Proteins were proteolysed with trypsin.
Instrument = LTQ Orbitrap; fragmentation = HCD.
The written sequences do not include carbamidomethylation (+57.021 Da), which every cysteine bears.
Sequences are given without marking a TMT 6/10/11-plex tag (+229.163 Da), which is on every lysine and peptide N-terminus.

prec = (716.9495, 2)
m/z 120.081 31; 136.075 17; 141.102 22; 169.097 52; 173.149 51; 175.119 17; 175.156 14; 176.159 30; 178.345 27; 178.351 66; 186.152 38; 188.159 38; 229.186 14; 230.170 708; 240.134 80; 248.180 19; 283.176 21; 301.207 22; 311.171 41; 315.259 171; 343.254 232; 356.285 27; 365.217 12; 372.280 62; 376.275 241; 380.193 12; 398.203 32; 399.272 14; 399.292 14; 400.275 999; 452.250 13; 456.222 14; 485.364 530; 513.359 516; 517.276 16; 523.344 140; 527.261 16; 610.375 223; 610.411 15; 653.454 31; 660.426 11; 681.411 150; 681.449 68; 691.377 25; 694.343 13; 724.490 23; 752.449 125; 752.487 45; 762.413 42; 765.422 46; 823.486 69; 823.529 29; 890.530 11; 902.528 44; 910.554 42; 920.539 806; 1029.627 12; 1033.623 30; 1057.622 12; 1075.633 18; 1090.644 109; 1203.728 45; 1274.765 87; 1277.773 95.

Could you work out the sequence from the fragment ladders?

The precursor m/z of 716.9495 at charge 2+ translates to a neutral mass of 1431.884 Da.

y series, reading in from the C-terminus, initial value water plus a proton (19.018):
y1 376.275: +357.257 = K(+229.16)
y2 523.344: +147.069 = F
y3 610.375: +87.031 = S
y4 681.411: +71.036 = A
y5 752.449: +71.038 = A
y6 823.486: +71.037 = A
y7 920.539: +97.053 = P
y8 1033.623: +113.084 = L/I
y9 1090.644: +57.021 = G
Step from the last y ion to MH+: 342.25 = L/I with the terminal +229.16

b series, N-terminal end first, starting from the mass of a proton (1.007):
b1 343.254: +342.247 = L/I with the terminal +229.16
b2 400.275: +57.021 = G
b3 513.359: +113.084 = L/I
b4 610.411: +97.052 = P
b5 681.449: +71.038 = A
b6 752.487: +71.038 = A
b7 823.529: +71.042 = A
b8 910.554: +87.025 = S
b9 1057.622: +147.068 = F
From the last b ion up to MH+ less water: 357.26 = K(+229.16)

The matched peptide reads LGIPAAASFK and has a calculated mass of 1431.886 Da. Telling L from I takes more than these masses.

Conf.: 99%
What each peak is: 120.08 -> imm. F; 141.10 -> PA-CO internal; 169.10 -> PA internal; 230.17 -> intact tag; 240.13 -> PAA internal; 311.17 -> PAAA internal; 315.26 -> a1; 343.25 -> b1; 372.28 -> a2; 376.28 -> y1; 398.20 -> PAAAS internal; 400.28 -> b2; 485.36 -> a3; 513.36 -> b3; 523.34 -> y2; 610.38 -> y3; 610.41 -> b4; 653.45 -> a5; 681.41 -> y4; 681.45 -> b5; 724.49 -> a6; 752.45 -> y5; 752.49 -> b6; 823.49 -> y6; 823.53 -> b7; 902.53 -> y7-H2O; 910.55 -> b8; 920.54 -> y7; 1029.63 -> a9; 1033.62 -> y8; 1057.62 -> b9; 1090.64 -> y9